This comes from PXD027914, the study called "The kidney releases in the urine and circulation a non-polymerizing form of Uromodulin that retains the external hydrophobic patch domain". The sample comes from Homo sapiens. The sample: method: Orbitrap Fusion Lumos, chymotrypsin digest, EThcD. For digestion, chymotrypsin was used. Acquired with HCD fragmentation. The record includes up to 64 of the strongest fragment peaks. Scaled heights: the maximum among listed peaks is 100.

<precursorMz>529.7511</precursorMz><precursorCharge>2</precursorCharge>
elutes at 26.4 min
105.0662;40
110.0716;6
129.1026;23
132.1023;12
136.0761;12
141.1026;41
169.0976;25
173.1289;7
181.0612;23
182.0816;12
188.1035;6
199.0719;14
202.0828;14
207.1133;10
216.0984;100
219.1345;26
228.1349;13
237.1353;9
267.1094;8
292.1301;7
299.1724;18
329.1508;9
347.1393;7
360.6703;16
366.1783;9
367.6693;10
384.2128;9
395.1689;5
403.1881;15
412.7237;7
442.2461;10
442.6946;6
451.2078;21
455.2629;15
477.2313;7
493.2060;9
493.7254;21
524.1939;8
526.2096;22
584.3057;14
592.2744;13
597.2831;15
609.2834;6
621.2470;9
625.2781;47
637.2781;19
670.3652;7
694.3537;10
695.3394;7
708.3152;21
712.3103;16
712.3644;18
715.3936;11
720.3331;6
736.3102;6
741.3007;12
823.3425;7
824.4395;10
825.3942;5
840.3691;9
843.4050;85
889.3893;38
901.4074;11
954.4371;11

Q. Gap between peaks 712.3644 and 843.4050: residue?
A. Difference 131.0406, in line with methionine (M) (residue mass 131.0405).

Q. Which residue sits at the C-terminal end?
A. Leucine or isoleucine, i.e. L/I.

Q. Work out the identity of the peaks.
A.
132.1023 → y1 +L
219.1345 → y2 +S
455.2629 → y4 +HV
228.1349 → y4(2+)
584.3057 → y5 +E
712.3644 → y6 +Q
843.4050 → y7 +M
216.0984 → b2 +SQ
347.1393 → b3 +M
741.3007 → b6 +QEH
840.3691 → b7 +V
694.3537 → y6-H2O
695.3394 → y6-NH3
825.3942 → y7-H2O
954.4371 → y8-NH3
477.2313 → y8-H2O(2+)
199.0719 → b2-NH3
823.3425 → b7-NH3
188.1035 → a2
366.1783 → internal EHV
395.1689 → internal QEH
526.2096 → internal MQEH
110.0716 → immonium H

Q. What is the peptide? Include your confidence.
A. {"SQMQEHVSL": "high"}

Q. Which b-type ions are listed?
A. b2, b3, b6 and b7.

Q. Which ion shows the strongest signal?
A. The peak at m/z 216.0984 is b2: the first 2 residues (SQ), charge 1+.

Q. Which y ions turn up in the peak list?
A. y1, y2, y4, y5, y6 and y7.

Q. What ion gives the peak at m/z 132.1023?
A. m/z 132.1023, ion y1, the last residue (L), charge 1+.